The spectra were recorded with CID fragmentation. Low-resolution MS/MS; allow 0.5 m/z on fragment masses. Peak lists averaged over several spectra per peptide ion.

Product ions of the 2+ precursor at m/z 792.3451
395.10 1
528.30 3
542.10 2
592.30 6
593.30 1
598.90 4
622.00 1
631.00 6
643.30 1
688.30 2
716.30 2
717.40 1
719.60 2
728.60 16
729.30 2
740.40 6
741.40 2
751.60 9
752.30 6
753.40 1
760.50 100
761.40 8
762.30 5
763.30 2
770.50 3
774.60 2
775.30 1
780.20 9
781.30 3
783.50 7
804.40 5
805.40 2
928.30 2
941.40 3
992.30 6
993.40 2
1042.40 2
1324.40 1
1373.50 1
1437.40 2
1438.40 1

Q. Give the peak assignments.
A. 592.30: y5; 804.40: y7; 941.40: y8; 631.00: y11(2+); 688.30: y12(2+); 395.10: b4; 542.10: b5; 780.20: b7; 992.30: b9; 598.90: b11(2+); 752.30: a7; 783.50: parent-H2O(2+); 593.30: y5 13C; 781.30: b7 13C; 805.40: y7 13C; 993.40: b9 13C

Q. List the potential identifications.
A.
1) Q[Gln->pyro-Glu]PDAM[Oxidation]THPDGM[Oxidation]QIK (prob. 0.99)

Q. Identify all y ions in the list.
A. y5, y7, y8, y11 and y12.

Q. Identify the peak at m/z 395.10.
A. m/z 395.10 is identified as b4, representing the first 4 residues (QPDA), charge 1+.

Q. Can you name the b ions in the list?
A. b4, b5, b7, b9 and b11.